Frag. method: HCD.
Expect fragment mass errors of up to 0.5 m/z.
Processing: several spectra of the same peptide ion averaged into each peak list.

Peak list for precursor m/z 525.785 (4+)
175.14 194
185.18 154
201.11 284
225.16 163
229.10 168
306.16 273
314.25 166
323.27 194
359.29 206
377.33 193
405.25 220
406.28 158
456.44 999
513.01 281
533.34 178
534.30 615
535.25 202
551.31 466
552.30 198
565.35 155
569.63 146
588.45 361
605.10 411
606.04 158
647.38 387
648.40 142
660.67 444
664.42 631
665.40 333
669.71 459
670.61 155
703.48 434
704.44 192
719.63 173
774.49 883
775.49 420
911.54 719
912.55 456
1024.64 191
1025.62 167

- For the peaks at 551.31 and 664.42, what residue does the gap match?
  gap=113.11; residue=leucine or isoleucine (L/I); residue mass=113.08

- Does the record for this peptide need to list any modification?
  None.

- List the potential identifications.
  QGHVEIVEALLHADTQLAR [secure]

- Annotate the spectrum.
  456.44 -> y(8) 2+, 774.49 -> y(7), 911.54 -> y(8), 664.42 -> b(6), 534.30 -> b(5)-NH3, 551.31 -> b(5), 669.71 -> y(12) 2+, 912.55 -> y(8) isotope, 703.48 -> y(6), 605.10 -> y(11) 2+, 647.38 -> b(6)-NH3, 588.45 -> y(5), 665.40 -> b(6) isotope, 513.01 -> y(9) 2+, 306.16 -> b(3)-NH3, 405.25 -> b(4)-NH3, 359.29 -> y(3), 535.25 -> b(5)-NH3 isotope, 552.30 -> b(5) isotope, 175.14 -> y(1), 323.27 -> b(3), 704.44 -> y(6) isotope, 1024.64 -> y(9), 533.34 -> b(5)-H2O, 229.10 -> y(2)-NH3, 569.63 -> y(10) 2+, 648.40 -> b(6)-NH3 isotope

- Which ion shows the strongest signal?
  The peak at m/z 456.44 comes from y(8) 2+, that is, the last 8 residues (HADTQLAR), charge 2+.

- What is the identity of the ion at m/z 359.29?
  For m/z 359.29, the assignment is y(3): the last 3 residues (LAR), charge 1+.